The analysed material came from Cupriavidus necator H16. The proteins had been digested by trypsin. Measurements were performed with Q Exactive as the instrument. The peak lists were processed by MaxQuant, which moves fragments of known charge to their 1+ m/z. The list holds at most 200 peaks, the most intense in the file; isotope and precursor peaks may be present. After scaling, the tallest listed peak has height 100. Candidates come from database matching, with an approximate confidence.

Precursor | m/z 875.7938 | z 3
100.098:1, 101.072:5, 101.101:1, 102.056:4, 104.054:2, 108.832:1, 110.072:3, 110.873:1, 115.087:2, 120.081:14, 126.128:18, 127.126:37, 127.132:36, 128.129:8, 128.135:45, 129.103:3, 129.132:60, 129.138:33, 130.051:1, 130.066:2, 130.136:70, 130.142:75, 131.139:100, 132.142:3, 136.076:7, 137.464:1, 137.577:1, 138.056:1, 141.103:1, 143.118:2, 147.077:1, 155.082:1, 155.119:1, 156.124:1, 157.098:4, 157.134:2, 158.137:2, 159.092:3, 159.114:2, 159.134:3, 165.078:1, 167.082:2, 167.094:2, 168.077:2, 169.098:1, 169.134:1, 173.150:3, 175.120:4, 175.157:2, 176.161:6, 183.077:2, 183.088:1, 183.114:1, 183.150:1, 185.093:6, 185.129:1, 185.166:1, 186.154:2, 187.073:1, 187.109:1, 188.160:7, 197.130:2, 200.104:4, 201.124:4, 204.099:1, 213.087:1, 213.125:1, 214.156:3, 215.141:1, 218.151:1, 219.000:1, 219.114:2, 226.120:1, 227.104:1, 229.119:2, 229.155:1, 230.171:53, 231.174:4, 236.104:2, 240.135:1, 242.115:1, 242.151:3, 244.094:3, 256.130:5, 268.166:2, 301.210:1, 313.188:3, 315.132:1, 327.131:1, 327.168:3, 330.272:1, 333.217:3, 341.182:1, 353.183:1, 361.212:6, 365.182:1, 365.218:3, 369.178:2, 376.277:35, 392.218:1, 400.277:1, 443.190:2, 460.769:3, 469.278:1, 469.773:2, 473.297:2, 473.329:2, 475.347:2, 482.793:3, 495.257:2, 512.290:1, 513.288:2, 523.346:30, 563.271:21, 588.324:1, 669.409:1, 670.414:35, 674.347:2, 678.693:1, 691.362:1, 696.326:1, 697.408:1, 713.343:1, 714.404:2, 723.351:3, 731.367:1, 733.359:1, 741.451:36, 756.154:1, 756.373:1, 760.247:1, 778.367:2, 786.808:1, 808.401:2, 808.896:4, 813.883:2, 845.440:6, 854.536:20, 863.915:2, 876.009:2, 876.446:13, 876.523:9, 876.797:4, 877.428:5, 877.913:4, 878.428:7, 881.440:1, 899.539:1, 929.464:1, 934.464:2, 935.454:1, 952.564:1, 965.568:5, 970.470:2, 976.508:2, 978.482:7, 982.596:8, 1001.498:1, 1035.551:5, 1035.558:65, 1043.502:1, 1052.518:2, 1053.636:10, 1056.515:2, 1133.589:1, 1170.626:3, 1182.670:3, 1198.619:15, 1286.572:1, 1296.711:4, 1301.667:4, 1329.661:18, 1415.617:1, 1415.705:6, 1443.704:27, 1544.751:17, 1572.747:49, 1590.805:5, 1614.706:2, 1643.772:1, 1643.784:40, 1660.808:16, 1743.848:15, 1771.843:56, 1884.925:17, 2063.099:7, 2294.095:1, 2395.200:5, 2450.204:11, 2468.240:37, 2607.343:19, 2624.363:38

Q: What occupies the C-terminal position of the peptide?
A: K (lysine).

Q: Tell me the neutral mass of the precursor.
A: M = (m/z − 1.00728) × 3 = 2624.360 Da.

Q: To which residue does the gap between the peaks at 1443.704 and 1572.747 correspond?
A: It works out to 129.043, which fits glutamate (E) (residue mass 129.043).

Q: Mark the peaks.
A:
- 376.277: y1 +K(tmt)
- 523.346: y2 +F
- 670.414: y3 +F
- 741.451: y4 +A
- 854.536: y5 +L
- 982.596: y6 +Q
- 1053.636: y7 +A
- 1182.670: y8 +E
- 1296.711: y9 +N
- 2063.099: y13
- 361.212: b1 +(tmt)-M
- 563.271: b3 +SD
- 460.769: b4++ +K(tmt)
- 1035.551: b5 +D
- 1198.619: b6 +Y
- 1329.661: b7 +M
- 1443.704: b8 +N
- 1572.747: b9 +E
- 1643.784: b10 +A
- 1771.843: b11 +Q
- 1884.925: b12 +L
- 978.482: b13++ +A
- 965.568: y6-NH3
- 778.367: b9-NH3++
- 813.883: b10-NH3++
- 877.428: b11-H2O++
- 877.913: b11-NH3++
- 1043.502: b14-NH3++
- 333.217: a1
- 1170.626: a6
- 1301.667: a7
- 1415.705: a8
- 1544.751: a9
- 1743.848: a11
- 157.134: int(LA-CO)
- 185.129: int(LA)
- 200.104: int(AQ)
- 214.156: int(QL-CO)
- 219.114: int(AF)
- 242.151: int(QL)
- 244.094: int(NE)
- 313.188: int(AQL)
- 315.132: int(NEA)
- 443.190: int(NEAQ)
- 473.297: int(DK(tmt))
- 588.324: int(DK(tmt)D)
- 101.072: immonium Q
- 102.056: immonium E
- 104.054: immonium M
- 120.081: immonium F
- 136.076: immonium Y
- 230.171: intact tag
- 126.128: tag reporter
- 127.126: tag reporter
- 127.132: tag reporter
- 128.129: tag reporter
- 128.135: tag reporter
- 129.132: tag reporter
- 129.138: tag reporter
- 130.136: tag reporter
- 130.142: tag reporter
- 131.139: tag reporter
- 132.142: tag reporter M+1
- 231.174: intact tag M+1

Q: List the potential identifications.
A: (tmt)-MSDK(tmt)DYMNEAQLAFFK(tmt)
Assignment confidence: near certain, 99%

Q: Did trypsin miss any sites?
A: The number of missed sites is 1: after K4.

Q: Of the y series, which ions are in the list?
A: y1, y2, y3, y4, y5, y6, y7, y8, y9 and y13.

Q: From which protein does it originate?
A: RNA polymerase-binding transcription factor DksA (dksA1, Q0KF75), residues 104 to 119 (other genes whose proteins hold it: 1).